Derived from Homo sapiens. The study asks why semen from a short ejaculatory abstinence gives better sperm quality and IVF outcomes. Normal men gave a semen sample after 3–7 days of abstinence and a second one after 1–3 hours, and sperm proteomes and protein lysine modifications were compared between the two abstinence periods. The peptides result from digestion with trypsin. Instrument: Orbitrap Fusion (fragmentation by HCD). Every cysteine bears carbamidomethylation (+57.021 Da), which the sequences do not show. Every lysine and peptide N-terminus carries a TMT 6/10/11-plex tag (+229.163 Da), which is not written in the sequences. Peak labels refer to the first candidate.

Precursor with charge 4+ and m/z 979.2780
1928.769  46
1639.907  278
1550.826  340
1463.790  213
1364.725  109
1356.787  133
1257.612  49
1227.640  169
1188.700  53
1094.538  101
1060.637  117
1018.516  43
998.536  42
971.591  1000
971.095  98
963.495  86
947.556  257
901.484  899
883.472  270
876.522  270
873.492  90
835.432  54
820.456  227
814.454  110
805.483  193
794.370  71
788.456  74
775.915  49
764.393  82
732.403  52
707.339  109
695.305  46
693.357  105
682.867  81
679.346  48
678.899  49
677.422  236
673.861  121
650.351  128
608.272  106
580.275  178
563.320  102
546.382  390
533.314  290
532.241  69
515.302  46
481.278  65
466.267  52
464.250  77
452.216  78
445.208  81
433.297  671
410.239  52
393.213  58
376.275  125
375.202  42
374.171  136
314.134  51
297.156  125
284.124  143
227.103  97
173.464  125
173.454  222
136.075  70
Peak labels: y1 376.275 | y2 433.297 | y3 546.382 | y4 677.422 | y5 805.483 | y6 876.522 | y7 947.556 | y8 1060.637 | y9 1188.700 | y11 1356.787 | y11(2+) 678.899 | y14 1639.907 | y14(2+) 820.456 | b3 533.314 | b6 814.454 | b7 901.484 | b8 998.536 | b12 1364.725 | b13 1463.790 | b14 1550.826 | y5-NH3 788.456 | b3-H2O 515.302 | b7-H2O 883.472 | a7 873.492 | int PAD 284.124 | int PAQ 297.156 | int PPPT 393.213 | int PAQL 410.239 | int PADPA 452.216 | int PPPTA 464.250 | int PPTAV 466.267 | int PAQLA 481.278 | int PPPTAV 563.320 | int PADPAQ 580.275 | imm Y 136.075
Proposed peptide: TTTPPSSPPPTAVSP(ox)EFAYVPADPAQLAAQMLGK at M+2
P(correct): 90%
Modifications: oxidation on P15; Chemical formula: C171[13C]8H281N39[15N]2O54S; Bond coverage: 18 of 33; Protein: Calcium-binding tyrosine phosphorylation-regulated protein (CABYR, O75952); Protein positions: 149-182; Precursor neutral mass: 3913.083 Da (M+2 peak); Stretches of unproven order: T1-T3, P4-S6, P9-A12, P15-V20, P21-D23, P24-A25